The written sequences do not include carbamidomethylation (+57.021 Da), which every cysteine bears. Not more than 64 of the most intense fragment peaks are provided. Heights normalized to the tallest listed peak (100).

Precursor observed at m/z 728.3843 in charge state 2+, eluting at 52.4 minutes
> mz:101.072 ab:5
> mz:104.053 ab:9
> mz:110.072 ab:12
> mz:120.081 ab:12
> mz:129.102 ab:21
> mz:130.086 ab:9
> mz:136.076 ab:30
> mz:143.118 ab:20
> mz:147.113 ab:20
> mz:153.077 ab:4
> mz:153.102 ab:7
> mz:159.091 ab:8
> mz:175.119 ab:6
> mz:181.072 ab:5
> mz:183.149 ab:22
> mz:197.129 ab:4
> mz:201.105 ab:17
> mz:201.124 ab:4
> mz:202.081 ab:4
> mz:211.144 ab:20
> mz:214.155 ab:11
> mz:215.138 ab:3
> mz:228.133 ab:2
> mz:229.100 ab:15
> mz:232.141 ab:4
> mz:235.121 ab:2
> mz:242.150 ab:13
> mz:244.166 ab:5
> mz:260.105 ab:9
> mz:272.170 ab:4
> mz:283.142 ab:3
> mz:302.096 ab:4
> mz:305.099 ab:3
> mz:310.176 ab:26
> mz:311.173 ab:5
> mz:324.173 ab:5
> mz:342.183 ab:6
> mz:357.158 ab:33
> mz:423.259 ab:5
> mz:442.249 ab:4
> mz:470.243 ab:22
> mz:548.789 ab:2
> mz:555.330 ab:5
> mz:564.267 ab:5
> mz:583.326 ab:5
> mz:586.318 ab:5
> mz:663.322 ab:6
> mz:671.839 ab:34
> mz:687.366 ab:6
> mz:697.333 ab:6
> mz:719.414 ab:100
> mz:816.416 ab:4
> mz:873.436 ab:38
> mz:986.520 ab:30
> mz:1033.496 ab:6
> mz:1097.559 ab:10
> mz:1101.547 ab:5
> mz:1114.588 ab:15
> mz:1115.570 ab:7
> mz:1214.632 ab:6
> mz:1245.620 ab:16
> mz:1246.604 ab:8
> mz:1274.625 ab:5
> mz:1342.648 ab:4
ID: LPMQIGETYLYK 0.99
Modifications: none | Calculated monoisotopic mass: 1454.7479 Da | Precursor mass error: +4.2 ppm | Intensity explained: 64% | Protein match: Vitellogenin domain-containing protein (PSYICH_LOCUS4632, A0A9P0G871) | Protein's organism: Psylliodes chrysocephalus | Observed mass: 1454.754 Da | Order not fixed by the main ion series: none
Peak labels: Imm-Q = 101.072 | Imm-M = 104.053 | y1-H2O = 129.102 | y1-NH3 = 130.086 | Imm-Y = 136.076 | y1 = 147.113 | a2 = 183.149 | int. PM-CO = 201.105 | b2 = 211.144 | int. QI-CO = 214.155 | int. PM = 229.100 | int. QI = 242.150 | int. MQ = 260.105 | y2 = 310.176 | b3-H2O = 324.173 | b3 = 342.183 | int. PMQ = 357.158 | y3 = 423.259 | a4 = 442.249 | b4 = 470.243 | y9-H2O++ = 548.789 | a5 = 555.330 | b5 = 583.326 | y4 = 586.318 | y11-NH3++ = 663.322 | y11++ = 671.839 | y5 = 687.366 | y6 = 816.416 | y7 = 873.436 | y8 = 986.520 | b9 = 1033.496 | y9-NH3 = 1097.559 | y9 = 1114.588 | y10 = 1245.620

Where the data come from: Source organism: Psylliodes chrysocephalus. Recorded for this sample: material: whole body, adult females (pool of 4). The sample was digested using trypsin. Recorded with HCD fragmentation (instrument: Q Exactive).